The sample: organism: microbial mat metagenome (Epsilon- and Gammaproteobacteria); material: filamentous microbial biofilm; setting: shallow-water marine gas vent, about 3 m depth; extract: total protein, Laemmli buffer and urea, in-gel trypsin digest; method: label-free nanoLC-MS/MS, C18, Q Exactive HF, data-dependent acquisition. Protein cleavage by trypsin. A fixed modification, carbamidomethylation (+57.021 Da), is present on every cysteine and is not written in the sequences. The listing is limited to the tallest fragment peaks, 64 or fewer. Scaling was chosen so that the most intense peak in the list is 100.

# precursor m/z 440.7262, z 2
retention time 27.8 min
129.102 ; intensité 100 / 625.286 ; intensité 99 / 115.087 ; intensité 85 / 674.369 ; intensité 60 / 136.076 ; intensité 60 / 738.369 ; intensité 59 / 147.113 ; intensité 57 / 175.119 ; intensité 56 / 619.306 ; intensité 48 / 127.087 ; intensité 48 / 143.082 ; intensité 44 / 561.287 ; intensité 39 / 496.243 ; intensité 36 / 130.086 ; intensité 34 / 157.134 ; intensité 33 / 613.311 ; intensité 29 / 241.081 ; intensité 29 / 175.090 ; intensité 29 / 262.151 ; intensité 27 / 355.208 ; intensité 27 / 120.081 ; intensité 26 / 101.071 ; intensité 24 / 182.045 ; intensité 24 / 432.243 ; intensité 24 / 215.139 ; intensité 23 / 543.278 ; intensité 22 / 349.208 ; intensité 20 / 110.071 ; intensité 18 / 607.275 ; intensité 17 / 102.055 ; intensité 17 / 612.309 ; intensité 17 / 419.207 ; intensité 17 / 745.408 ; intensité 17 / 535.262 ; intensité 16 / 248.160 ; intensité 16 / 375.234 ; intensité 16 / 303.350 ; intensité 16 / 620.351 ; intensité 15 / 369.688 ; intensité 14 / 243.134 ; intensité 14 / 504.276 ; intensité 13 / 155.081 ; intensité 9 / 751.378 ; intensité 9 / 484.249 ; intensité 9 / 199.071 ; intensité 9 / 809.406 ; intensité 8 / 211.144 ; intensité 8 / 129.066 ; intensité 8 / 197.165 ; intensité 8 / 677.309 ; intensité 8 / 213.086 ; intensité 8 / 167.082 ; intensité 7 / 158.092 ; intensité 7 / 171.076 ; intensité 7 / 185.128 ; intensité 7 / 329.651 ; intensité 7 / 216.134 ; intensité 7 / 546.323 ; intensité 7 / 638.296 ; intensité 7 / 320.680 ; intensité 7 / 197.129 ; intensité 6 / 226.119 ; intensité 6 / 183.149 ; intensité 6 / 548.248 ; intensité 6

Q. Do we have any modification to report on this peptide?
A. Yep: oxidation on M5.

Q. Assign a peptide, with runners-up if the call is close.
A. AALEM(+15.99)TTK
Chance of being right: 0.99

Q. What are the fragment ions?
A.
y1	147.113
y2	248.160
y3	349.208
y4	496.243
y5	625.286
y6	738.369
y6++	369.688
y7	809.406
b2	143.082
y1-H2O	129.102
y1-NH3	130.086
y4-CH4SO	432.243
y5-CH4SO	561.287
y5-H2O	607.275
y6-CH4SO	674.369
y7-CH4SO	745.408
a2	115.087
immonium E	102.055

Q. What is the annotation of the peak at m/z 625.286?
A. m/z 625.286 is y5: the last 5 residues (EMTTK), charge 1+.